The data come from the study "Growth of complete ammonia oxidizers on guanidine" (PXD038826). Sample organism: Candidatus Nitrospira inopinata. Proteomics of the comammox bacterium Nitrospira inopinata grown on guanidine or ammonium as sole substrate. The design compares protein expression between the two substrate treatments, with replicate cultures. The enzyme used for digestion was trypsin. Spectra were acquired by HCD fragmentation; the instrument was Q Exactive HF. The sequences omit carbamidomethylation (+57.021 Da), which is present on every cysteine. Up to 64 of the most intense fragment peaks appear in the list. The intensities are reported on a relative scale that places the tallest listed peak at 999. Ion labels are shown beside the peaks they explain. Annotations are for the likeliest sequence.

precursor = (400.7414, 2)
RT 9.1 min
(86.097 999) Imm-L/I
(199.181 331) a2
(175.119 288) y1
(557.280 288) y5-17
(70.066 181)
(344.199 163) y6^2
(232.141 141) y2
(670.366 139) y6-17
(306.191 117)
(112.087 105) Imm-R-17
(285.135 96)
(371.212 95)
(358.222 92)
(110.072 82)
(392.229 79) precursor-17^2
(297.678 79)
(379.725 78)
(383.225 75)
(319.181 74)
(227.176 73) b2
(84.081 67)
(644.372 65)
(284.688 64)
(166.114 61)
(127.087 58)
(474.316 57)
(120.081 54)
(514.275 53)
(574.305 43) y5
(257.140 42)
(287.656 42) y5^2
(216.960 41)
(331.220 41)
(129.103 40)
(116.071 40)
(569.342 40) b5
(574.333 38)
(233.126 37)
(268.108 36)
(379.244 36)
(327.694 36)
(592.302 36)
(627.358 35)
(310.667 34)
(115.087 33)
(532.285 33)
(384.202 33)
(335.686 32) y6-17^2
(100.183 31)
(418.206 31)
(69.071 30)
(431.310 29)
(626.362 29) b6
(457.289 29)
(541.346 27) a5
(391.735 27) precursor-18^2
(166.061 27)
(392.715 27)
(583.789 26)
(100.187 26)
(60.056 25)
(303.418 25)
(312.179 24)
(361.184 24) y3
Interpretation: IIGREGR
How sure: fairly high
Next best: none in contention
Molecular formula: C33H61N13O10
Error: +2.3 ppm
Intensity explained: 55%
Bond coverage: 5 of 6
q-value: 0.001
Protein's organism: Candidatus Nitrospira
Order not fixed by the main ion series: G3-R4